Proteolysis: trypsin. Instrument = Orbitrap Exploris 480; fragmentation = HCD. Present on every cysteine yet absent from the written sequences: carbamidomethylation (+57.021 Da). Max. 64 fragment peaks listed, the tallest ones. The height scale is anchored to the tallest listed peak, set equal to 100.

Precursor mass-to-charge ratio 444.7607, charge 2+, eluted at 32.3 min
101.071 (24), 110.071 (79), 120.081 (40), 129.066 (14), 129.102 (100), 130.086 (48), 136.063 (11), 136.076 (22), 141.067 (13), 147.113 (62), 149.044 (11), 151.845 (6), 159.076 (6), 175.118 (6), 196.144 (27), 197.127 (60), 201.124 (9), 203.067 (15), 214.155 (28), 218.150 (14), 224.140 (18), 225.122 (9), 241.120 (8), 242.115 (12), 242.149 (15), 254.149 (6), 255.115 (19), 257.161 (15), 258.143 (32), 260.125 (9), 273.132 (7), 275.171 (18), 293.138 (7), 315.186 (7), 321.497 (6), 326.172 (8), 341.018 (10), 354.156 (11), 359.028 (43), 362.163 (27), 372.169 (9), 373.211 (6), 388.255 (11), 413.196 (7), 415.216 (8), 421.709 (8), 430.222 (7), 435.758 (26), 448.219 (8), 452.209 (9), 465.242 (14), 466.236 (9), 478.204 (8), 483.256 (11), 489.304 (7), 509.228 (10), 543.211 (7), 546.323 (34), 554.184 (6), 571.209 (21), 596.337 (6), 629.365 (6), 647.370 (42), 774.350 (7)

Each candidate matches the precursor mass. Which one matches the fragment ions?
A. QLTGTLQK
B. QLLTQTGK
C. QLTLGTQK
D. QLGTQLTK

Selected: A, QLTGTLQK.

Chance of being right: 0.99
Peak annotations:
a1	101.071
y1-18	129.102
y1-17	130.086
y1	147.113
a2	214.155
b2-18	224.140
b2-17	225.122
internal TGT-18	242.115
b2	242.149
y2-18	257.161
y2-17	258.143
internal TGT	260.125
y2	275.171
y6-18^2+	315.186
b3-17	326.172
internal LTGT	373.211
y3	388.255
p-18^2+	435.758
b5-18	483.256
y4	489.304
y5	546.323
b6-18	596.337
y6-18	629.365
y6	647.370